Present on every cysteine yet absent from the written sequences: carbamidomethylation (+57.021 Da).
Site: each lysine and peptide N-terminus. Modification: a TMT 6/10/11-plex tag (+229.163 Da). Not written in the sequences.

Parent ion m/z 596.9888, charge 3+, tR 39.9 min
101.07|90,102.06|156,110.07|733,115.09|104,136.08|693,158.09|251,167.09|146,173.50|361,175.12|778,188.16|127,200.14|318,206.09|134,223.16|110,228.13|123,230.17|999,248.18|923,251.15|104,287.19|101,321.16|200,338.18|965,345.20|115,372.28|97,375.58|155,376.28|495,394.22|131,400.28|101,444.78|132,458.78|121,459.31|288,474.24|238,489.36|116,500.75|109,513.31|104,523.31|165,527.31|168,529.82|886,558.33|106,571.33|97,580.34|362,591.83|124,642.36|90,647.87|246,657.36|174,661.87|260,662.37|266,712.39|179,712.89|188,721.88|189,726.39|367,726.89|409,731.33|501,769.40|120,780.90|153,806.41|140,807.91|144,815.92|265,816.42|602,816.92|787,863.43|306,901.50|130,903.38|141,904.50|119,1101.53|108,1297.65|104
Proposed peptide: GLKEGDTYEYR
Reliability: 0.99
PTMs: only the fixed ones
Molecular formula: C74[13C]8H127N17[15N]2O25
Mass error: -0.8 ppm
Explained intensity: 44%
Bonds covered: 8 of 10
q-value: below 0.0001
Precursor neutral mass: 1787.945 Da
Order not shown by the fragments: K3-E4, G5-D6
Peak assignments:
101.07|90 unknown,102.06|156 imm. E,110.07|733 unknown,115.09|104 unknown,136.08|693 imm. Y,158.09|251 y_1-NH3,167.09|146 unknown,173.50|361 unknown,175.12|778 y_1,188.16|127 unknown,200.14|318 unknown,206.09|134 unknown,223.16|110 unknown,228.13|123 unknown,230.17|999 cleaved tag,248.18|923 unknown,251.15|104 unknown,287.19|101 b_1,321.16|200 y_2-NH3,338.18|965 y_2,345.20|115 unknown,372.28|97 a_2,375.58|155 unknown,376.28|495 unknown,394.22|131 unknown,400.28|101 b_2,444.78|132 unknown,458.78|121 unknown,459.31|288 unknown,474.24|238 unknown,489.36|116 unknown,500.75|109 unknown,513.31|104 unknown,523.31|165 unknown,527.31|168 unknown,529.82|886 b_6^2,558.33|106 unknown,571.33|97 b_7-H2O^2,580.34|362 b_7^2,591.83|124 unknown,642.36|90 unknown,647.87|246 unknown,657.36|174 unknown,661.87|260 b_8^2,662.37|266 b_8^2 iso1,712.39|179 unknown,712.89|188 unknown,721.88|189 unknown,726.39|367 b_9^2,726.89|409 b_9^2 iso1,731.33|501 y_5,769.40|120 unknown,780.90|153 unknown,806.41|140 unknown,807.91|144 unknown,815.92|265 unknown,816.42|602 unknown,816.92|787 unknown,863.43|306 unknown,901.50|130 unknown,903.38|141 y_7,904.50|119 unknown,1101.53|108 unknown,1297.65|104 unknown

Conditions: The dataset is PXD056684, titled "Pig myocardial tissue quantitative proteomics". The sample was obtained from Sus scrofa domesticus. Recorded for this sample: strain: Large White; material: myocardial tissue. The proteins were cleaved with trypsin. Instrument = Orbitrap Fusion; fragmentation = HCD.